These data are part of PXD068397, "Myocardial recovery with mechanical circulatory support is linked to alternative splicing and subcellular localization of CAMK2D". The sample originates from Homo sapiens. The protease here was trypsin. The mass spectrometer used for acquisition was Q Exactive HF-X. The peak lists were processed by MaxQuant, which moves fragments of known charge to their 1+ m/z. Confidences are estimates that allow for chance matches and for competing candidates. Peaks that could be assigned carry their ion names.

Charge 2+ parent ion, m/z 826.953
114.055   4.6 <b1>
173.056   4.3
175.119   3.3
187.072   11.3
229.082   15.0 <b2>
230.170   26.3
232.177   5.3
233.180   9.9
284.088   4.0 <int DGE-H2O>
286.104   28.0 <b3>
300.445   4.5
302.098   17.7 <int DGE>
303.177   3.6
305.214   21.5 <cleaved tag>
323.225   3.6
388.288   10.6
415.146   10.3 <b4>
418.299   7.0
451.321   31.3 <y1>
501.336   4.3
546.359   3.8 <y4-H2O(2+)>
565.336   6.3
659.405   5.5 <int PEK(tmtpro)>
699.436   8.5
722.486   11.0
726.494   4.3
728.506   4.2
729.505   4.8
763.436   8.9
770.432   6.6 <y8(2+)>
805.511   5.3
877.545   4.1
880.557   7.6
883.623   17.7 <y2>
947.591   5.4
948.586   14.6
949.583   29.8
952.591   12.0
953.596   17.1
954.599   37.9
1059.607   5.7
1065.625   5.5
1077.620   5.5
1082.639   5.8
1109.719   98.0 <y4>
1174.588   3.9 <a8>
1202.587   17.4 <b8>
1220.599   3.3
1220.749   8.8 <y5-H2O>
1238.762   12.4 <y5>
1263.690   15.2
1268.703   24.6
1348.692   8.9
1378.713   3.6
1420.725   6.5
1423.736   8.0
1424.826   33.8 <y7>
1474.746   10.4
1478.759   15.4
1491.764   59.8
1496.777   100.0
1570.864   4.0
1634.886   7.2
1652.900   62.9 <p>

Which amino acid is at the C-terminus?
Lysine, written K.

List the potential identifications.
(ac)-ADGEEPEK(tmtpro)K(tmtpro)
Confidence: very strong, 99%

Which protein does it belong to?
NEDD8-activating enzyme E1 catalytic subunit (UBA3, Q8TBC4), residues 2 to 10.

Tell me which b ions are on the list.
b1, b2, b3, b4 and b8.